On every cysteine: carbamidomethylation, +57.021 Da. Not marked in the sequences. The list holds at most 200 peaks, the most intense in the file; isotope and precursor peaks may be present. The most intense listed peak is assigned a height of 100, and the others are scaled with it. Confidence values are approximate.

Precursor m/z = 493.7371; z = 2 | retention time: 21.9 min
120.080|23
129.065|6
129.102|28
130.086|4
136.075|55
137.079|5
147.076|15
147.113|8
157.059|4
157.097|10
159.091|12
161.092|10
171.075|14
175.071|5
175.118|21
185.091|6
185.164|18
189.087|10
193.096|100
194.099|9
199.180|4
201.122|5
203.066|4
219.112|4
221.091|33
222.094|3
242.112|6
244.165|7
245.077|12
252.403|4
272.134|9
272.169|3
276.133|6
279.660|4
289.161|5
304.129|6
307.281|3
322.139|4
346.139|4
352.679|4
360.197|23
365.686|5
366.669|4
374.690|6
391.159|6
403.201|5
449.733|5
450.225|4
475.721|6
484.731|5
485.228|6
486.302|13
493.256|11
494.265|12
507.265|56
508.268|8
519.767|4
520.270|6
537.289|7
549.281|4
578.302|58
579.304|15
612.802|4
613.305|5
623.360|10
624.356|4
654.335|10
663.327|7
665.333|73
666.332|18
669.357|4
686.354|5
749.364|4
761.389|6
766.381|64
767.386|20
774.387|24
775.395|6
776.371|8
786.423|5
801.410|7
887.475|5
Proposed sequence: GYTSAFANR 99%
Modifications: none
Chemical formula: C43H63N13O14
Calculated mass: 985.4617 Da
Matched intensity: 64%
Backbone bonds with an ion: 7 of 8
Stretches of unproven order: G1-Y2
Fragment ions: 193.096 is a2+ | 665.333 is y6+ | 766.381 is y7+ | 578.302 is y5+ | 507.265 is y4+ | 136.075 is Imm-Y | 221.091 is b2+ | 360.197 is y3+ | 120.080 is Imm-F | 175.118 is y1+ | 767.386 is y7+ isotope | 666.332 is y6+ isotope | 579.304 is y5+ isotope | 171.075 is internal TS-H2O | 189.087 is internal TS | 161.092 is internal TS-CO | 272.134 is y2-NH3+ | 194.099 is a2+ isotope | 508.268 is y4+ isotope | 304.129 is b3-H2O+ | 374.690 is y7-H2O++ | 485.228 is p-H2O++ isotope | 391.159 is b4-H2O+ | 484.731 is p-H2O++ | 289.161 is y2+ | 137.079 is Imm-Y isotope | 322.139 is b3+ | 219.112 is internal AF | 222.094 is b2+ isotope

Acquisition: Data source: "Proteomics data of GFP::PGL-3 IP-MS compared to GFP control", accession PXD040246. In terms of species, the sample is from Caenorhabditis elegans. Experimental condition: material: embryos; treatment: heat stress (26 °C); extract: GFP-Trap immunoprecipitation. The protein sample was treated with trypsin for digestion. For these measurements the instrument was Orbitrap Exploris 480 and fragmentation was done by HCD.